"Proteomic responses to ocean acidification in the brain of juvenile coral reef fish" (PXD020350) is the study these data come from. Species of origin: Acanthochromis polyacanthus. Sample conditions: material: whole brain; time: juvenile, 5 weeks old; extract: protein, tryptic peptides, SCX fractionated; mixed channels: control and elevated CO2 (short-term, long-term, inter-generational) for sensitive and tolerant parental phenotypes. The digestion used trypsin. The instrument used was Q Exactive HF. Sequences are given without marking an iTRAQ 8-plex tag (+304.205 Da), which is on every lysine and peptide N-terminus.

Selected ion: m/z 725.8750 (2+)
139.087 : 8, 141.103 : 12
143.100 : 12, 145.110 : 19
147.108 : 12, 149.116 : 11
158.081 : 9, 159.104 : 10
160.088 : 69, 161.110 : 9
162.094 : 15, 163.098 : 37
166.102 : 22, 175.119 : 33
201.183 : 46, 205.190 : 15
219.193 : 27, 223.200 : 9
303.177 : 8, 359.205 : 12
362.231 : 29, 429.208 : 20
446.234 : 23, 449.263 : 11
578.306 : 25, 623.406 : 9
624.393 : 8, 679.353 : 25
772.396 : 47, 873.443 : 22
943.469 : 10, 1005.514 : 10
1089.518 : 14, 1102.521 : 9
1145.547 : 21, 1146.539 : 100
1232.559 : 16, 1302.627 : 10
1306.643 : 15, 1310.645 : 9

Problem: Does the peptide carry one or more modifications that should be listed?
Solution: No, none to report.

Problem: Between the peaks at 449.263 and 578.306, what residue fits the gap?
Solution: Spacing 129.043 -> glutamate (E), residue mass 129.043.

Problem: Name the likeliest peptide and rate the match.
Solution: GSETPGATPSSR
ID confidence: 99%

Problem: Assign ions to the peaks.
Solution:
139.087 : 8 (unknown), 141.103 : 12 (unknown)
143.100 : 12 (unknown), 145.110 : 19 (unknown)
147.108 : 12 (unknown), 149.116 : 11 (unknown)
158.081 : 9 (unknown), 159.104 : 10 (unknown)
160.088 : 69 (unknown), 161.110 : 9 (unknown)
162.094 : 15 (unknown), 163.098 : 37 (unknown)
166.102 : 22 (unknown), 175.119 : 33 (y1)
201.183 : 46 (unknown), 205.190 : 15 (unknown)
219.193 : 27 (unknown), 223.200 : 9 (unknown)
303.177 : 8 (unknown), 359.205 : 12 (unknown)
362.231 : 29 (b1), 429.208 : 20 (y4-NH3)
446.234 : 23 (y4), 449.263 : 11 (b2)
578.306 : 25 (b3), 623.406 : 9 (unknown)
624.393 : 8 (unknown), 679.353 : 25 (b4)
772.396 : 47 (y8), 873.443 : 22 (y9)
943.469 : 10 (unknown), 1005.514 : 10 (b8)
1089.518 : 14 (y11), 1102.521 : 9 (unknown)
1145.547 : 21 (unknown), 1146.539 : 100 (unknown)
1232.559 : 16 (unknown), 1302.627 : 10 (unknown)
1306.643 : 15 (unknown), 1310.645 : 9 (unknown)